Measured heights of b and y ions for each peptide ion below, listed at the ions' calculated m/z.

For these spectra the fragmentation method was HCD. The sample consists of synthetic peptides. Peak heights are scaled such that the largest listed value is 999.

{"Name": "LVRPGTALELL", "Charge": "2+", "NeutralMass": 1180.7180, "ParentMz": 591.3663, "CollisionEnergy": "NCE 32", "productMz": [132.102, 213.160, 245.186, 312.695, 348.214, 369.261, 374.229, 404.756, 469.277, 487.313, 523.335, 525.819, 624.383, 695.420, 808.504, 813.472, 937.547, 969.573, 1050.631, 1068.641], "height": [110, 18, 250, 2, 46, 95, 9, 111, 176, 2, 4, 48, 33, 254, 273, 15, 999, 26, 104, 4], "ion": ["y1", "b2", "y2", "b6^2", "b7^2", "b3", "y3", "b8^2", "b9^2", "y4", "b5", "b10^2", "b6", "b7", "b8", "y8", "b9", "y9", "b10", "y10"]}

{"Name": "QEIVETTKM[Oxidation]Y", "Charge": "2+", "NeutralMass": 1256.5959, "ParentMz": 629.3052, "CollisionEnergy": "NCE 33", "productMz": [182.081, 258.108, 329.117, 371.193, 457.212, 558.259, 659.307, 788.349, 887.418, 1000.502], "height": [204, 999, 591, 487, 523, 340, 519, 652, 479, 269], "ion": ["y1", "b2", "y2", "b3", "y3", "y4", "y5", "y6", "y7", "y8"]}

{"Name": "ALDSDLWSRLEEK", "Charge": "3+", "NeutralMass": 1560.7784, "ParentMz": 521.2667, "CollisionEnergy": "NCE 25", "productMz": [147.113, 185.128, 276.155, 300.155, 381.211, 387.187, 405.198, 474.251, 502.214, 518.282, 530.793, 579.301, 588.306, 615.298, 631.822, 674.383, 689.336, 745.878, 761.415, 801.378, 947.495, 1060.579, 1175.605], "height": [11, 103, 21, 17, 2, 4, 1, 6, 2, 3, 27, 1, 23, 2, 140, 2, 999, 85, 9, 1, 9, 2, 1], "ion": ["y1", "b2", "y2", "b3", "y6^2", "b4", "y3", "y7^2", "b5", "y4", "y8^2", "b10^2", "y9^2", "b6", "y10^2", "y5", "y11^2", "y12^2", "y6", "b7", "y7", "y8", "y9"]}

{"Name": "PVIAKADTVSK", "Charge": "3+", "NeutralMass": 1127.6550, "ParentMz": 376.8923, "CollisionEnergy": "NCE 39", "productMz": [147.113, 197.128, 234.145, 310.213, 333.213, 348.208, 374.714, 381.250, 410.232, 434.261, 466.774, 509.345, 549.288, 580.382, 620.325, 695.409, 748.420, 819.457, 932.541], "height": [356, 768, 999, 231, 179, 19, 112, 82, 77, 275, 29, 21, 217, 21, 465, 23, 142, 226, 13], "ion": ["y1", "b2", "y2", "b3", "y3", "b7^2", "y7^2", "b4", "y8^2", "y4", "y9^2", "b5", "y5", "b6", "y6", "b7", "y7", "y8", "y9"]}

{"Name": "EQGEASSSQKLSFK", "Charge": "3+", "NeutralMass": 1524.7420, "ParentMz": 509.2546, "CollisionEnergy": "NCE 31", "productMz": [147.113, 258.108, 294.181, 315.130, 381.213, 419.245, 462.761, 494.297, 506.277, 541.796, 606.317, 622.392, 634.828, 750.451, 837.483, 924.515, 1011.547, 1082.584], "height": [192, 183, 113, 15, 165, 133, 289, 125, 667, 756, 99, 126, 999, 90, 177, 190, 161, 103], "ion": ["y1", "b2", "y2", "b3", "y3", "y7^2", "y8^2", "y4", "y9^2", "y10^2", "y11^2", "y5", "y12^2", "y6", "y7", "y8", "y9", "y10"]}

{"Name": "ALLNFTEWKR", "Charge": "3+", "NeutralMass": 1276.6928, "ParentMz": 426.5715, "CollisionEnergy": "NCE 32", "productMz": [175.119, 185.128, 245.150, 298.213, 303.214, 309.672, 360.195, 433.730, 489.293, 490.751, 547.293, 603.835, 618.336, 719.383, 866.452, 980.495, 1093.579], "height": [303, 367, 28, 8, 117, 8, 122, 275, 385, 355, 203, 13, 462, 999, 778, 384, 16], "ion": ["y1", "b2", "y3^2", "b3", "y2", "y4^2", "y5^2", "y6^2", "y3", "y7^2", "y8^2", "y9^2", "y4", "y5", "y6", "y7", "y8"]}

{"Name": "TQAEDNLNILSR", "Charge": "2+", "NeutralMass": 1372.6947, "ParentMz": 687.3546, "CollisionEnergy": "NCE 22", "productMz": [175.119, 230.114, 262.151, 301.151, 375.235, 430.193, 488.319, 537.283, 545.220, 572.801, 602.362, 636.831, 659.263, 715.446, 772.347, 829.489, 886.390, 944.516, 999.474, 1073.559, 1112.558, 1144.596, 1199.590], "height": [53, 827, 195, 226, 241, 105, 82, 4, 62, 60, 204, 75, 32, 125, 51, 116, 22, 255, 67, 299, 39, 999, 17], "ion": ["y1", "b2", "y2", "b3", "y3", "b4", "y4", "y9^2", "b5", "y10^2", "y5", "y11^2", "b6", "y6", "b7", "y7", "b8", "y8", "b9", "y9", "b10", "y10", "b11"]}